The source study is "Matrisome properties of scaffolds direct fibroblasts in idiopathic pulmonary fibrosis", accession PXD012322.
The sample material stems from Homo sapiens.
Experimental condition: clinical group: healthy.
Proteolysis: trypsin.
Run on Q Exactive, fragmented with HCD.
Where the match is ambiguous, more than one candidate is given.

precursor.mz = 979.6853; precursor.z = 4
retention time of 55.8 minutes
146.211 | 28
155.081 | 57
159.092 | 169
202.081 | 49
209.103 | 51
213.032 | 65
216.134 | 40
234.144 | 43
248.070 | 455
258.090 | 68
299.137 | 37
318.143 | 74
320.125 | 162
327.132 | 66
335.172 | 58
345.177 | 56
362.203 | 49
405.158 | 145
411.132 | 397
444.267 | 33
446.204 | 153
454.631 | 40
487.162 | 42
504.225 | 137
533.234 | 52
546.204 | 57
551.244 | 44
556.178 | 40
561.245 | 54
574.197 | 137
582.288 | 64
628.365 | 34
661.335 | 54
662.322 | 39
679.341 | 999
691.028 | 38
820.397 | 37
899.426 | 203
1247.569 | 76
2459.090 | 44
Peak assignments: 234.144 -> y2; 362.203 -> y3; 582.288 -> y5; 679.341 -> y6; 899.426 -> y8; 1247.569 -> y11; 248.070 -> b2; 411.132 -> b3; 574.197 -> b4; 216.134 -> y2-H2O; 345.177 -> y3-NH3; 661.335 -> y6-H2O; 546.204 -> a4; 155.081 -> internal-PG; 202.081 -> internal-SN; 258.090 -> internal-PC(cam); 299.137 -> internal-YY-CO; 318.143 -> internal-GYP; 327.132 -> internal-YY; 405.158 -> internal-PC(cam)F; 446.204 -> internal-MLSN; 487.162 -> internal-C(cam)YY; 504.225 -> internal-PC(cam)FV; 533.234 -> internal-PGYQS; 561.245 -> internal-C(cam)LWT; 159.092 -> W immonium
Ranked matches:
  SC(cam)YYLPC(cam)FVTSKNEC(cam)LWTDMLSNFGYPGYQSK, 90%
Formula: C176H251N41O53S4; Calculated mass: 3914.7089 Da; Precursor error: +0.8 ppm; Cleavages seen: 9 of 31; Protein: Metalloproteinase inhibitor 3 (TIMP3, P35625); Species: Homo sapiens